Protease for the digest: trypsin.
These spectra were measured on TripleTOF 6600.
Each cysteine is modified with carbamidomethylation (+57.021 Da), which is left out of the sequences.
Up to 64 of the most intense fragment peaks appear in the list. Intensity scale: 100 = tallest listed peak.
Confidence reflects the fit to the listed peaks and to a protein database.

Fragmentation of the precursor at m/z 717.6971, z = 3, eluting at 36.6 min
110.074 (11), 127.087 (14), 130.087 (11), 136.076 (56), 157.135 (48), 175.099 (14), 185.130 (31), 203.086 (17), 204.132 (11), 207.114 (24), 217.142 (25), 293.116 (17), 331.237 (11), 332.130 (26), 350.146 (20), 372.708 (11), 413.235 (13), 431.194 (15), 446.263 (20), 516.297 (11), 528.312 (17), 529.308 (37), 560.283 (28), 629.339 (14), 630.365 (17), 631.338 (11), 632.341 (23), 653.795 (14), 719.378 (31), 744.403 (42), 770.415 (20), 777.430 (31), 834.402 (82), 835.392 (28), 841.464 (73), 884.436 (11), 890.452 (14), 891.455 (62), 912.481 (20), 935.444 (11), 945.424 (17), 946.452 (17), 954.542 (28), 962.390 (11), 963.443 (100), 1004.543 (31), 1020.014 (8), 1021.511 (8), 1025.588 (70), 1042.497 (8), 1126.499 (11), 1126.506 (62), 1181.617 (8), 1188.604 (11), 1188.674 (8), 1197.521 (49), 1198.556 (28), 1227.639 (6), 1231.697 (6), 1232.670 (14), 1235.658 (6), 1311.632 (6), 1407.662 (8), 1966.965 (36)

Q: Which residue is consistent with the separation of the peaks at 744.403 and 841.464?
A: Gap of 97.061 observed, consistent with residue mass 97.053 for proline (P).

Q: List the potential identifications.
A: LAPDHPLPIAYEDSWDALK, probability 99%

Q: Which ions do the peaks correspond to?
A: 110.07 -> immonium H | 130.09 -> y1-NH3 | 136.08 -> immonium Y | 157.14 -> a2 | 185.13 -> b2 | 293.12 -> int YE | 331.24 -> y3 | 350.15 -> int PDH | 372.71 -> b7 2+ | 446.26 -> y4 | 560.28 -> int PDHPL | 632.34 -> y5 | 719.38 -> y6 | 744.40 -> b7 | 834.40 -> y7 | 841.46 -> b8 | 935.44 -> y16 2+ | 945.42 -> y8-H2O | 946.45 -> b17 2+ | 954.54 -> b9 | 963.44 -> y8 | 1025.59 -> b10 | 1126.51 -> y9 | 1197.52 -> y10 | 1407.66 -> y12 | 1966.97 -> y17

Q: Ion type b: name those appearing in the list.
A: b2, b7, b8, b9, b10 and b17.

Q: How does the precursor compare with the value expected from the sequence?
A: Taking 717.6967 as the calculated m/z, the error equals +0.5 ppm.

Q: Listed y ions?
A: y3, y4, y5, y6, y7, y8, y9, y10, y12, y16 and y17.